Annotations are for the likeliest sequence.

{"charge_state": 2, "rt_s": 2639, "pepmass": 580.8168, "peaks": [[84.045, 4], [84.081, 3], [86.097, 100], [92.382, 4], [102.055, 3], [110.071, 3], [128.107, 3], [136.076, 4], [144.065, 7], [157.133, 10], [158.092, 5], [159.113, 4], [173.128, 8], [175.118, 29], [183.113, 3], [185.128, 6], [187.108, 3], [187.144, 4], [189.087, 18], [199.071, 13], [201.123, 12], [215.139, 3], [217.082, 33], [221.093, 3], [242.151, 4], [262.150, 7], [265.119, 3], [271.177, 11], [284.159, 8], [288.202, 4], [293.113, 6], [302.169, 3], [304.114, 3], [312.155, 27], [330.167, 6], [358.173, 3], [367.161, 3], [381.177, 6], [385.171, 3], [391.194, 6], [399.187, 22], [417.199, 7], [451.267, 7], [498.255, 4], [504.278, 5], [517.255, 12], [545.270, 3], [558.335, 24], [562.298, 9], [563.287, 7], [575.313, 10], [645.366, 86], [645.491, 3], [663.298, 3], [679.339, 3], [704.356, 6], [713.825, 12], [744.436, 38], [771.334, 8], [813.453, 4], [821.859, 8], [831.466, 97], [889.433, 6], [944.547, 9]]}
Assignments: y1 +R = 175.118, y2 +L = 288.202, y5 +GNV = 558.335, y6 +S = 645.366, y7 +V = 744.436, y8 +S = 831.466, y9 +I = 944.547, b2 +DT = 217.082, b3 +I = 330.167, b4 +S = 417.199, y1-NH3 = 158.092, y2-NH3 = 271.177, y8-H2O = 813.453, b2-H2O = 199.071, b3-H2O = 312.155, b4-H2O = 399.187, b5-H2O = 498.255, a2 = 189.087, a3 = 302.169, internal SV-CO = 159.113, internal IS-CO = 173.128, internal IS-H2O = 183.113, internal SV = 187.108, internal TI-CO = 187.144, internal IS = 201.123, internal TI = 215.139, internal VSGN = 358.173, immonium L/I = 86.097
Match: DTISVSGNVLR (prob. 99%)
Modifications: none | Formula: C48H85N15O18 | Calculated mass: 1159.6197 Da | Precursor error: -0.6 ppm | Backbone bonds with an ion: 7 of 10 | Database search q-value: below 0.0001

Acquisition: The biological material was derived from Maribacter sp. MAR_2009_72. Cells pelleted, bead-beating lysis, short SDS-PAGE run, in-gel trypsin digestion, C18 desalting; EASY-nLC 1200 with self-packed C18 column, 85 min gradient, Q Exactive HF data-dependent top 15 acquisition, label-free quantification. Recorded for this sample: strain: MAR_2009_72 (DSM 29384); material: cells; medium: HaHa_100V with 0.3 g/L casamino acids; treatment: galactose; dose: 2 g/L; time: harvest at OD600 0.25. The protease used was trypsin. Peptides were fragmented with HCD and the spectra were recorded on Q Exactive HF.